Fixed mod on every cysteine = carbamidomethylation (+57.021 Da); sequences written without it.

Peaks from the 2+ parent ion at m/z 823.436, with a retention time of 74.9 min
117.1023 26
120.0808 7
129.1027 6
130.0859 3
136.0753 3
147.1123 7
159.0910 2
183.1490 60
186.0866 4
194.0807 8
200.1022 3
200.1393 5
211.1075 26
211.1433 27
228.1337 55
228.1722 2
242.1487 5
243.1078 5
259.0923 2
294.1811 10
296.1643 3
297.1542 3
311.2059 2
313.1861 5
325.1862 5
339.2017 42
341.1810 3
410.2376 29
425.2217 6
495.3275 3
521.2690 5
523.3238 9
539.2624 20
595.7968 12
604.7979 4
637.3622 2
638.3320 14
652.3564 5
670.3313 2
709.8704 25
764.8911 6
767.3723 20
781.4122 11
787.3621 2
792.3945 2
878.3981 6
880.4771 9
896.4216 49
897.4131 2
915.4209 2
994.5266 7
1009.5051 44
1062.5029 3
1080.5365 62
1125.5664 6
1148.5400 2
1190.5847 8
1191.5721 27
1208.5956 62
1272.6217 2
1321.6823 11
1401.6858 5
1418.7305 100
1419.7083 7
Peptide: VQPIQAIEEVNMFK, 99%
Mods: none
Molecular formula: C74H120N18O22S
Calculated monoisotopic mass: 1644.8545 Da
Explained intensity: 85%
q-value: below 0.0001
Protein: Nascent polypeptide-associated complex subunit beta (SMACR_02877, A0A8S8ZTW5)
Residues: 55-68
Precursor neutral mass: 1644.857 Da
Stretches of unproven order: V1-Q2
Annotation:
117.1023 26 unassigned
120.0808 7 F immonium
129.1027 6 y1-H2O
130.0859 3 y1-NH3
136.0753 3 unassigned
147.1123 7 y1
159.0910 2 unassigned
183.1490 60 int. PI-CO
186.0866 4 unassigned
194.0807 8 unassigned
200.1022 3 int. QA
200.1393 5 a2
211.1075 26 b2-NH3
211.1433 27 int. PI
228.1337 55 b2
228.1722 2 unassigned
242.1487 5 int. IQ
243.1078 5 unassigned
259.0923 2 int. EE
294.1811 10 y2
296.1643 3 unassigned
297.1542 3 unassigned
311.2059 2 unassigned
313.1861 5 int. IQA
325.1862 5 b3
339.2017 42 int. QPI
341.1810 3 unassigned
410.2376 29 int. PIQA
425.2217 6 y3
495.3275 3 unassigned
521.2690 5 unassigned
523.3238 9 int. PIQAI
539.2624 20 y4
595.7968 12 y10-H2O²⁺
604.7979 4 y10²⁺
637.3622 2 b6
638.3320 14 y5
652.3564 5 unassigned
670.3313 2 unassigned
709.8704 25 y12²⁺
764.8911 6 y13-H2O²⁺
767.3723 20 y6
781.4122 11 unassigned
787.3621 2 unassigned
792.3945 2 unassigned
878.3981 6 y7-H2O
880.4771 9 unassigned
896.4216 49 y7
897.4131 2 unassigned
915.4209 2 unassigned
994.5266 7 unassigned
1009.5051 44 y8
1062.5029 3 unassigned
1080.5365 62 y9
1125.5664 6 unassigned
1148.5400 2 unassigned
1190.5847 8 y10-H2O
1191.5721 27 y10-NH3
1208.5956 62 y10
1272.6217 2 unassigned
1321.6823 11 y11
1401.6858 5 unassigned
1418.7305 100 y12
1419.7083 7 unassigned

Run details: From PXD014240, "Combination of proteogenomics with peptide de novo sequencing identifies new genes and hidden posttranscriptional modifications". Taxon: Sordaria macrospora. Sample details: strain: R19027 (wild type); genotype: wild type; genome: PRJNA391581; material: mycelium; time: 7 days; medium: BMM liquid medium; method: trypsin digestion, pH 8. Digested with trypsin.